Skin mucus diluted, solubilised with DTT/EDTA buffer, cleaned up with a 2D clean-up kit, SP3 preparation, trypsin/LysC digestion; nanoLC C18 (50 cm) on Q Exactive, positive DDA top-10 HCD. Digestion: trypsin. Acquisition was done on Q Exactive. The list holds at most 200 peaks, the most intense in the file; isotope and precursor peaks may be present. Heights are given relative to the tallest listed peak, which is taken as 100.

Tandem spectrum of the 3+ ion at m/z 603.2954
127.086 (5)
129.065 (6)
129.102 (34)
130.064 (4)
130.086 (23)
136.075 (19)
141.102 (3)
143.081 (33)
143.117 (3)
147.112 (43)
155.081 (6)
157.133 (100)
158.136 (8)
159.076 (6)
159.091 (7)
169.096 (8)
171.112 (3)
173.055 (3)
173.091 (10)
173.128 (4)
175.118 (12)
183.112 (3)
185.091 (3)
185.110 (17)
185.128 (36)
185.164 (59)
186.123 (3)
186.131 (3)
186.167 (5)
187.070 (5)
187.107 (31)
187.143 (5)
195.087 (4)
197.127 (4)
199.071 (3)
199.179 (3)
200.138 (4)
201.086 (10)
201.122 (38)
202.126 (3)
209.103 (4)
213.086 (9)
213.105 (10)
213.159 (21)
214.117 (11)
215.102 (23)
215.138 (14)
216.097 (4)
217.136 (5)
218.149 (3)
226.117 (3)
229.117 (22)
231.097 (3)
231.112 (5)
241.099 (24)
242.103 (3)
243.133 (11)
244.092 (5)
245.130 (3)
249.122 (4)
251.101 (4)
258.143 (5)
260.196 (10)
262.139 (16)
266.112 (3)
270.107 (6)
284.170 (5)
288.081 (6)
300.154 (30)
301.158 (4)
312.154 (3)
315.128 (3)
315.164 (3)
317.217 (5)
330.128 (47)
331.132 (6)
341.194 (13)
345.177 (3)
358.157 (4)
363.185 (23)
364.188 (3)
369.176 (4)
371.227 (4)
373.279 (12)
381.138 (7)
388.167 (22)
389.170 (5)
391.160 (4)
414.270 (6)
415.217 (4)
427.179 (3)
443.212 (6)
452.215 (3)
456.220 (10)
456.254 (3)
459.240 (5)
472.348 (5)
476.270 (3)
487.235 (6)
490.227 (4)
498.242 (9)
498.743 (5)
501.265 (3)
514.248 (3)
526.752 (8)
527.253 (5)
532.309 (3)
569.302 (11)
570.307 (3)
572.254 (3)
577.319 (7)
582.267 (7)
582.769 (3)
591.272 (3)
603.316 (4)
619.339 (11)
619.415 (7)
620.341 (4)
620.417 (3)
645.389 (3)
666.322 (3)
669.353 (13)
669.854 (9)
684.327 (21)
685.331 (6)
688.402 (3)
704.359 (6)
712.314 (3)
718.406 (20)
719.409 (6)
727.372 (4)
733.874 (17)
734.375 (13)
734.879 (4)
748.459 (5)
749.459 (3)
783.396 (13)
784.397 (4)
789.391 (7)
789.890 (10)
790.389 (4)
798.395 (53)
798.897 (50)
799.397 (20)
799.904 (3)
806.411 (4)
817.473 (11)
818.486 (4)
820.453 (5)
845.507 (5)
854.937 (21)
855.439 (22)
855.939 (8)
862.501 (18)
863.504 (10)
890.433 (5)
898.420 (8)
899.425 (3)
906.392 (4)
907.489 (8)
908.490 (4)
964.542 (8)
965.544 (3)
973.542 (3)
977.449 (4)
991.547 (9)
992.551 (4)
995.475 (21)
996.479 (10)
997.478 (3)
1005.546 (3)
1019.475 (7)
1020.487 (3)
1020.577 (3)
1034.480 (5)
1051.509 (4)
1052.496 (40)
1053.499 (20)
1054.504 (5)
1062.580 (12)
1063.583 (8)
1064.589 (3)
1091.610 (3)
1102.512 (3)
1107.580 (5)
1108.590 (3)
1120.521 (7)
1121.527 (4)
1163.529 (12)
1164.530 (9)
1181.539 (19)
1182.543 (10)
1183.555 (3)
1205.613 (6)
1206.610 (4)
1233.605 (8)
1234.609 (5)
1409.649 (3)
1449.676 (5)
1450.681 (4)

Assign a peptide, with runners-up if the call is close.
AIDVDIEGPDVDIDGHK (0.99)

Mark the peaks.
157.133 = a2, 330.128 = DVD internal, 147.112 = y1, 1052.496 = y10, 185.128 = b2, 129.102 = y1-H2O, 300.154 = b3, 130.086 = y1-NH3, 684.327 = y6, 995.475 = y9, 1053.499 = y10 13C, 1181.539 = y11, 783.396 = y7, 341.194 = y3, 1163.529 = y11-H2O, 569.302 = y5, 456.220 = y4, 996.479 = y9 13C, 1182.543 = y11 13C, 1164.530 = y11-H2O 13C, 498.242 = y9²⁺, 898.420 = y8, 158.136 = a2 13C, 526.752 = y10²⁺, 582.267 = y11-H2O²⁺, 270.107 = GPD internal, 685.331 = y6 13C, 443.212 = IDVD internal, 331.132 = DVD internal 13C, 284.170 = y2, 498.743 = y9²⁺ 13C, 1449.676 = b14-H2O, 527.253 = y10²⁺ 13C, 1054.504 = y10 13C2, 1034.480 = y10-H2O, 1450.681 = b14-H2O 13C, 784.397 = y7 13C, 301.158 = b3 13C, 358.157 = DIE internal, 369.176 = GPDV internal, 899.425 = y8 13C, 582.769 = y11-H2O²⁺ 13C, 1409.649 = y13, 514.248 = b5, 186.131 = b2 13C, 570.307 = y5 13C, 312.154 = PDV internal, 591.272 = y11²⁺, 997.478 = y9 13C2, 427.179 = PDVD internal, 1183.555 = y11 13C2, 666.322 = y6-H2O

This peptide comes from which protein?
AHNAK nucleoprotein (AHNAK, A0A671VWS5), residues 1960 to 1976.

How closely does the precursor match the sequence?
Theoretical m/z = 603.2951, thus error = +0.4 ppm.

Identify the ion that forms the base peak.
The peak at m/z 157.133 is a2: the first 2 residues (AI), charge 1+, minus CO.